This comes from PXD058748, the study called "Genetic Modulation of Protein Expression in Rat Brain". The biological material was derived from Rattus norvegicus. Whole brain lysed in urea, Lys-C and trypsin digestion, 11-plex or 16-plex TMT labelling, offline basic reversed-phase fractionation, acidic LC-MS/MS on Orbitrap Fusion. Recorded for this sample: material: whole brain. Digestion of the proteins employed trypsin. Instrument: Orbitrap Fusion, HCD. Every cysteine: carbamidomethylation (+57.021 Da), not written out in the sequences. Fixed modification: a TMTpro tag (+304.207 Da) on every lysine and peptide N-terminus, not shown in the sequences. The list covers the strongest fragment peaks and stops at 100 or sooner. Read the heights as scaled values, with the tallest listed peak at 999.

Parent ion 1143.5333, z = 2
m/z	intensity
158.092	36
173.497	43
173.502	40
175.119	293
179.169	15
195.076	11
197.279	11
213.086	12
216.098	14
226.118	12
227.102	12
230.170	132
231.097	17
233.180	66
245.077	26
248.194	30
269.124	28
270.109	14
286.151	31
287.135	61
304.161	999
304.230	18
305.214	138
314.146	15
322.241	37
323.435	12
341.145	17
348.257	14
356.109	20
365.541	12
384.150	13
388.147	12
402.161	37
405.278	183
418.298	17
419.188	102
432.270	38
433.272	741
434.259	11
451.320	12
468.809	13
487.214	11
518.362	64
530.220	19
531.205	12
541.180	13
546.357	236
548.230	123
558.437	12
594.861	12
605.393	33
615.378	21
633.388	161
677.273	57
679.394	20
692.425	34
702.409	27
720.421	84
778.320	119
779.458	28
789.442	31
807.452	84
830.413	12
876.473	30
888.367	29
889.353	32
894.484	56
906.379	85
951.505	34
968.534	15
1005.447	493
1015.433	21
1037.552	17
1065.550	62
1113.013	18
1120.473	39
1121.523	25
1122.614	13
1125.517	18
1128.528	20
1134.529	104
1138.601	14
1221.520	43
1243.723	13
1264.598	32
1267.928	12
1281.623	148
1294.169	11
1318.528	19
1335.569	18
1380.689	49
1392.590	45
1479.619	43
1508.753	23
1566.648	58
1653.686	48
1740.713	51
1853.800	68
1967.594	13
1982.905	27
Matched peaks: {"175.119": "y1", "304.161": "y2", "419.188": "y3", "548.230": "y4", "677.273": "y5", "778.320": "y6", "906.379": "y7", "1005.447": "y8", "1120.473": "y9", "1221.520": "y10", "1335.569": "y11", "1392.590": "y12", "1479.619": "y13", "1566.648": "y14", "1653.686": "y15", "1740.713": "y16", "1853.800": "y17", "433.272": "b1", "546.357": "b2", "633.388": "b3", "720.421": "b4", "807.452": "b5", "894.484": "b6", "951.505": "b7", "1065.550": "b8", "1281.623": "b10", "1380.689": "b11", "1508.753": "b12", "1982.905": "b16", "158.092": "y1-NH3", "286.151": "y2-H2O", "287.135": "y2-NH3", "402.161": "y3-NH3", "530.220": "y4-H2O", "531.205": "y4-NH3", "888.367": "y7-H2O", "889.353": "y7-NH3", "1318.528": "y11-NH3", "615.378": "b3-H2O", "702.409": "b4-H2O", "789.442": "b5-H2O", "876.473": "b6-H2O", "1264.598": "b10-NH3", "405.278": "a1", "518.362": "a2", "605.393": "a3", "692.425": "a4", "779.458": "a5", "1037.552": "a8", "1134.529": "precursor-H2O++", "213.086": "internal-TE-H2O", "216.098": "internal-NT", "231.097": "internal-TE", "245.077": "internal-ED", "388.147": "internal-GNTD", "305.214": "whole tag"}
Suggested sequence: QLSSSSGNTDVQTEEDER 0.99
Elemental formula: C84[13C]7H149N25[15N]2O41; Error: -2.6 ppm; Bonds covered: 17 of 17; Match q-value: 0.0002; Observed mass: 2285.052 Da; Order taken from the database: none